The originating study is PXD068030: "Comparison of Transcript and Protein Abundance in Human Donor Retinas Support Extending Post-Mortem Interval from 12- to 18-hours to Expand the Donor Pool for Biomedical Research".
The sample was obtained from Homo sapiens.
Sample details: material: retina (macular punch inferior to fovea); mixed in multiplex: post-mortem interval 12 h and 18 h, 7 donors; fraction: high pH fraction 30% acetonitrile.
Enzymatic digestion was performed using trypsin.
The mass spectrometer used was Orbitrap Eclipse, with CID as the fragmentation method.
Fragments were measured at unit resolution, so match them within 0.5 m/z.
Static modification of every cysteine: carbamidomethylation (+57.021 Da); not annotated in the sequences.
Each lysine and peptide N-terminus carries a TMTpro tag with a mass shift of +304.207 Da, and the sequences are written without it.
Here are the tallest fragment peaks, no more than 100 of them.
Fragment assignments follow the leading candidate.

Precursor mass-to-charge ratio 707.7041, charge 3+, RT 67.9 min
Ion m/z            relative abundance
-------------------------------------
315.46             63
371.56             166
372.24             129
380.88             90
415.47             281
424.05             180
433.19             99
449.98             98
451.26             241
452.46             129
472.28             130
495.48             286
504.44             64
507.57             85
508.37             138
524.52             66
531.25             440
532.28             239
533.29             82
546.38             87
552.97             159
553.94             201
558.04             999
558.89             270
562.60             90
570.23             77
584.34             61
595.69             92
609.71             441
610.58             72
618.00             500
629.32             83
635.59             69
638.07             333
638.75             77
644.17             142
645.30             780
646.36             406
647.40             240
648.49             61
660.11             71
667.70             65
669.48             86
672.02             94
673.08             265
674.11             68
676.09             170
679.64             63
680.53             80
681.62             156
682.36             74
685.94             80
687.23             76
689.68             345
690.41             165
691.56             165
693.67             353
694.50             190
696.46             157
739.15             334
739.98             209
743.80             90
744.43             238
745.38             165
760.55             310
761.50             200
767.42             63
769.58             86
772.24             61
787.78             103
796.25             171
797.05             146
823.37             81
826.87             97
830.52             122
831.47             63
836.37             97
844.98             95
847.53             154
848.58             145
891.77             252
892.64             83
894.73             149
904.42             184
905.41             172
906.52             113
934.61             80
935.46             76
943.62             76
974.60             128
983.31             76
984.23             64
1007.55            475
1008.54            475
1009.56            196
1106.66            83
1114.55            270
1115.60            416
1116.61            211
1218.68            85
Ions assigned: b(1) at 433.19; y(4) at 531.25; b(2) at 546.38; b(7)^2 at 552.97; y(9)^2 at 558.04; b(8)^2 at 609.71; y(10)^2 at 638.07; y(5) at 645.30; y(5)+i at 646.36; b(9)-18^2 at 680.53; b(9)^2 at 689.68; b(10)^2 at 739.15; y(6) at 744.43; b(4) at 760.55; b(5)-17 at 830.52; b(5)-17+i at 831.47; b(5) at 847.53; y(7) at 904.42; b(6) at 1007.55; y(9) at 1114.55
Likeliest peptide: QLTLSCPLCVNPVCR (very strong, 99%)
Modified residues: only the fixed ones
Monoisotopic mass: 2120.0865 Da
Cleavages seen: 10 of 14
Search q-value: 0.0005
Organism: Homo sapiens
Residues the ladder does not order: T3-L4, P12-R15